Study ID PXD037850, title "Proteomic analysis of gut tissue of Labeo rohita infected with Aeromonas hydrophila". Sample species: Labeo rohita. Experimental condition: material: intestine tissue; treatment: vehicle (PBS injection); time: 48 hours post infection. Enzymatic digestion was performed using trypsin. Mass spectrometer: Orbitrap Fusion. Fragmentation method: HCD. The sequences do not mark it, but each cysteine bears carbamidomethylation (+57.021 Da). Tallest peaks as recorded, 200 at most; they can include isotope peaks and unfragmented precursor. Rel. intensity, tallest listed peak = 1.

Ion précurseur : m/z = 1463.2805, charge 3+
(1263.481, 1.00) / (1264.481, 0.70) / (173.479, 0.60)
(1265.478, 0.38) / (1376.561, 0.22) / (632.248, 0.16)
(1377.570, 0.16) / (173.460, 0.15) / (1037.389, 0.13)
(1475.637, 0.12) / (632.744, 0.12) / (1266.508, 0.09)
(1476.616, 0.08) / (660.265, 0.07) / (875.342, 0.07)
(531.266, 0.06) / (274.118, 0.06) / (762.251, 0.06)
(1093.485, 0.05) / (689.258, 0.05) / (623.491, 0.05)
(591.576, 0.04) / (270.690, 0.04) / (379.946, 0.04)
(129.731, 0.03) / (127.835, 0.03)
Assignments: y4 at 531.266 | y8 at 1037.389 | y10 +PE at 1263.481 | y10++ at 632.248 | y11 +I at 1376.561 | y12 +V at 1475.637 | b2 +IC at 274.118 | b8-H2O at 875.342 | y10++ isotope at 632.744 | y10 isotope at 1264.481 | y10 2nd isotope at 1265.478 | y11 isotope at 1377.570
Suggested sequence: ICVCDSGTILCDEVQCDEVTNCANVVIPEGECCPVCR [low]